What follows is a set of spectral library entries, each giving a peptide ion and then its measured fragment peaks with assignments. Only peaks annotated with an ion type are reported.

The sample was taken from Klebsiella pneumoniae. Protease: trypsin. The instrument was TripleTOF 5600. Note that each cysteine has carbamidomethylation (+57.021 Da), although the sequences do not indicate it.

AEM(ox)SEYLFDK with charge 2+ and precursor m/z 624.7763
102.055   49 "E immonium", 120.081   44 "F immonium",
129.102   100 "y1-18", 130.086   46 "y1-17",
136.076   64 "Y immonium", 147.113   53 "y1",
173.092   78 "a2", 201.086   54 "b2",
262.139   52 "y2", 409.208   52 "y3",
522.290   27 "y4", 901.431   15 "y7"
Assignment confidence: 99%